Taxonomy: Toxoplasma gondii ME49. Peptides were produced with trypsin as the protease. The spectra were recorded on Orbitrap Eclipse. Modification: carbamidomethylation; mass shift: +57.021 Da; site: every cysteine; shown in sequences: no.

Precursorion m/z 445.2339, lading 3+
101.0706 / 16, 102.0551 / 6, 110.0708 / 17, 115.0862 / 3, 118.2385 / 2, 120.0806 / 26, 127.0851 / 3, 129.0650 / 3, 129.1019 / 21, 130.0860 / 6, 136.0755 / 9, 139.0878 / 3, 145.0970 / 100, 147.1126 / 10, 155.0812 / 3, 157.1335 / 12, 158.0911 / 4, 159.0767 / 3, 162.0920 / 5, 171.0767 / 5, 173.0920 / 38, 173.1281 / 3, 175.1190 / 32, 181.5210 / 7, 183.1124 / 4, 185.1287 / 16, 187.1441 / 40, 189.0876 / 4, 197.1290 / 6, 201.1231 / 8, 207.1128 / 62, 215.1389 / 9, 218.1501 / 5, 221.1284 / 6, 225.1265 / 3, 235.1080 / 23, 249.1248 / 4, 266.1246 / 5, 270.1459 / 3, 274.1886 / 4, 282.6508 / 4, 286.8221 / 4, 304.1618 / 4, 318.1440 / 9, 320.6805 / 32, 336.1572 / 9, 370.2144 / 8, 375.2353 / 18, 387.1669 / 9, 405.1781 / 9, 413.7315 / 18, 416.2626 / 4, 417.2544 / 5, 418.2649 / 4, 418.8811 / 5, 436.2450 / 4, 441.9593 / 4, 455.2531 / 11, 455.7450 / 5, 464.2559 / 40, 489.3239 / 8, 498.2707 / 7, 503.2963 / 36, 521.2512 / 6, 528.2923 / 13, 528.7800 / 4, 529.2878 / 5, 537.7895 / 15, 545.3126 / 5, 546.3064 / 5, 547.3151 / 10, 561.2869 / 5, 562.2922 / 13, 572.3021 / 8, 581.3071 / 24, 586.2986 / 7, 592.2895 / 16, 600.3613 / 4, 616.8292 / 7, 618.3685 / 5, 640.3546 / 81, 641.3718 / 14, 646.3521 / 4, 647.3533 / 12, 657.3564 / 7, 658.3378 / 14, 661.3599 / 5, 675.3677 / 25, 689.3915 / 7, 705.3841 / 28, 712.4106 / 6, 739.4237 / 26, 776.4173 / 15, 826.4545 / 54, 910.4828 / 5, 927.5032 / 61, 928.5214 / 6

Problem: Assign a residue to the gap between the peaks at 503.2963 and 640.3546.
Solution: The step is 137.0583; histidine (H) has residue mass 137.0589 and matches it.

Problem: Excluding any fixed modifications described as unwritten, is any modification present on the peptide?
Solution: None to report.

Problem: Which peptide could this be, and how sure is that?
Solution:
1. TASFTSVHQTVR (prob. 99%)

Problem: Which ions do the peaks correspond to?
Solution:
175.1190	y1
274.1886	y2
375.2353	y3
503.2963	y4
640.3546	y5
320.6805	y5^2
739.4237	y6
370.2144	y6^2
826.4545	y7
413.7315	y7^2
927.5032	y8
464.2559	y8^2
537.7895	y9^2
581.3071	y10^2
616.8292	y11^2
173.0920	b2
158.0911	y1-NH3
910.4828	y8-NH3
455.2531	y8-H2O^2
455.7450	y8-NH3^2
528.7800	y9-H2O^2
572.3021	y10-H2O^2
155.0812	b2-H2O
145.0970	a2
159.0767	int(AS)
171.0767	int(TS-H2O)
173.1281	int(TV-CO)
183.1124	int(TV-H2O)
189.0876	int(TS)
201.1231	int(TV)
207.1128	int(SF-CO)
221.1284	int(FT-CO)
235.1080	int(SF)
249.1248	int(FT)
266.1246	int(HQ)
318.1440	int(SFT-H2O)
336.1572	int(SFT)
101.0706	imm Q
110.0708	imm H
120.0806	imm F

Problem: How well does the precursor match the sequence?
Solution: The m/z should be 445.2335 in theory, so the error is +0.9 ppm.

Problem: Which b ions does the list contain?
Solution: b2.

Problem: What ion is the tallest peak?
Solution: The peak at m/z 145.0970 is assigned to a2, which represents the first 2 residues (TA), charge 1+, minus CO.

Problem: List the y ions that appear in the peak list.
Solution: y1, y2, y3, y4, y5, y6, y7, y8, y9, y10 and y11.